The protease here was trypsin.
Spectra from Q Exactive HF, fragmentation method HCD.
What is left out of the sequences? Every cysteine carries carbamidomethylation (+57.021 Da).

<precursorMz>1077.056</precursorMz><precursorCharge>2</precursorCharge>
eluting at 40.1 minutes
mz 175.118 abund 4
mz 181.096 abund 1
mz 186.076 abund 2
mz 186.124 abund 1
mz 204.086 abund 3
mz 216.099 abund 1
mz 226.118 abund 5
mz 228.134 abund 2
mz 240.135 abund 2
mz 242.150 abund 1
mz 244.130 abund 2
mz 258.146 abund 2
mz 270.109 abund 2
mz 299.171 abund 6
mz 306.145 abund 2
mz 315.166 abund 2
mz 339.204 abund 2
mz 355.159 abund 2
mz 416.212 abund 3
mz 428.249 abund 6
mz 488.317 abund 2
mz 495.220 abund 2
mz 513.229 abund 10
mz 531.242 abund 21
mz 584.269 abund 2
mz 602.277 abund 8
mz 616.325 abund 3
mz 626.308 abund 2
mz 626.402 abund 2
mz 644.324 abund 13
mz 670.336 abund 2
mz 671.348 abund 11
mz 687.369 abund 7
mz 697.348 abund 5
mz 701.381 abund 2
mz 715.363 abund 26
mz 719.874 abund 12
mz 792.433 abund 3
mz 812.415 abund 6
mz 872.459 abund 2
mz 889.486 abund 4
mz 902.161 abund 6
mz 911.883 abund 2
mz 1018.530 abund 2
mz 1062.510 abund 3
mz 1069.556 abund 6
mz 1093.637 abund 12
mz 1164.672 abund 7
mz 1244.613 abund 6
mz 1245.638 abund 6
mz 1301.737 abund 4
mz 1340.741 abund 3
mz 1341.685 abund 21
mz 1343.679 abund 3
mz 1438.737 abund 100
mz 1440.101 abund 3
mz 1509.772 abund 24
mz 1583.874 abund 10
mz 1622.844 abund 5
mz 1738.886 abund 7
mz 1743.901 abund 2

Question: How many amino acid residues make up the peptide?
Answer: 19 residues in total.

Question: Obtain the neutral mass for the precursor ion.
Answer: A neutral mass of 2152.097 Da follows from (m/z − 1.00728) × 2.

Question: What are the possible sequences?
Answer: ASEKDIAPPPEECLQLLSR
Probability correct: 0.99

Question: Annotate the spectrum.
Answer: 175.118 = y1, 488.317 = y4, 889.486 = y7, 1018.530 = y8, 1244.613 = y10, 1341.685 = y11, 671.348 = y11^2, 1438.737 = y12, 719.874 = y12^2, 1509.772 = y13, 1622.844 = y14, 416.212 = b4, 531.242 = b5, 644.324 = b6, 715.363 = b7, 812.415 = b8, 872.459 = y7-NH3, 270.109 = b3-H2O, 513.229 = b5-H2O, 626.308 = b6-H2O, 697.348 = b7-H2O, 616.325 = a6, 687.369 = a7, 240.135 = internal EK-H2O, 242.150 = internal LQ, 244.130 = internal KD, 258.146 = internal EK, 428.249 = internal KDIA

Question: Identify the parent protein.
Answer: Nuclear pore complex protein Nup88 (NUP88, Q99567), residues 549 to 567.

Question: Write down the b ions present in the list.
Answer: b4, b5, b6, b7 and b8.

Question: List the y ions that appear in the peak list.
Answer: y1, y4, y7, y8, y10, y11, y12, y13 and y14.